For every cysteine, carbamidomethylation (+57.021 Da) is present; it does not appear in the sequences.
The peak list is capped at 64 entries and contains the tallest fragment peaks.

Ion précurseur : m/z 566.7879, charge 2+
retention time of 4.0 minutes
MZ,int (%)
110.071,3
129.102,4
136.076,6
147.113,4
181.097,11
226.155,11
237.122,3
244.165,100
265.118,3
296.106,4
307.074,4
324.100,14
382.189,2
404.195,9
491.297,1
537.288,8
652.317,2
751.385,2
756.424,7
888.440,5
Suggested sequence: MLHVDPHQR
Conf.: high
Alternative assignments: none close
Modified residues: none
Mass error: +0.4 ppm
Intensity explained: 11%
Bonds covered: 4 of 8
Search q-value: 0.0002
Precursor neutral mass: 1131.561 Da
Stretches of unproven order: M1-L2, P6-R9
Fragment annotation:
m/z 537.288: y4
m/z 652.317: y5
m/z 751.385: y6
m/z 888.440: y7
m/z 382.189: b3
m/z 110.071: imm H

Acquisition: The protein sample was treated with trypsin for digestion. Mass spectrometer used: Orbitrap Fusion Lumos.